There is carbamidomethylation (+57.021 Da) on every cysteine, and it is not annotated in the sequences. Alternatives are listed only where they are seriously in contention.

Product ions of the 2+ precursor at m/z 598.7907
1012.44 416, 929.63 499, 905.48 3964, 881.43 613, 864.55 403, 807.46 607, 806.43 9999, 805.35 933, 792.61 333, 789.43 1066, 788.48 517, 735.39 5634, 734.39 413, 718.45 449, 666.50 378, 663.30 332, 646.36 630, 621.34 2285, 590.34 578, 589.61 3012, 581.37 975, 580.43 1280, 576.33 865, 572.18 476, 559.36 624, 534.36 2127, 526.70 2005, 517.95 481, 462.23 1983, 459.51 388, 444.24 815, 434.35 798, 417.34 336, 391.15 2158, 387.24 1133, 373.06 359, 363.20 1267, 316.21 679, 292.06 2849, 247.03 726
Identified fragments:
- y2, 316.21
- y3, 387.24
- y4, 534.36
- y5, 621.34
- y6, 735.39
- y7, 806.43
- y8, 905.48
- y9^2, 526.70
- b3, 292.06
- b4, 391.15
- b5, 462.23
- b6, 576.33
- b7, 663.30
- b9, 881.43
- b10, 1012.44
- y6-NH3, 718.45
- y7-H2O, 788.48
- y7-NH3, 789.43
- b5-H2O, 444.24
- b6-NH3, 559.36
- b7-NH3, 646.36
- b9-NH3, 864.55
- a4, 363.20
- a5, 434.35
- p-H2O^2, 589.61
- y7 M+1, 807.46
Match: SGFVANSFAMR[Label:13C(6)15N(4)]
Match confidence: 0.99
Formula: C46[13C]6H79N11[15N]4O15S; Monoisotopic mass: 1195.5683 Da; Error: -1.3 ppm; Intensity explained: 85%; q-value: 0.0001; From protein: Uncharacterized protein (NWMN_0534, A0A0H3KB62); Position in protein: 47-57; Neutral mass: 1195.567 Da; Order not fixed by the main ion series: S1-G2

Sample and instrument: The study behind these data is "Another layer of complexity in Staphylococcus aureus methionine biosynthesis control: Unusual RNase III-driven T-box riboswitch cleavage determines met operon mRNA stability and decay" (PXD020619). The sample was obtained from Staphylococcus aureus subsp. aureus str. Newman. The protease used was trypsin. Peptides were fragmented with CID. The fragment scans are low resolution (about ±0.5 m/z).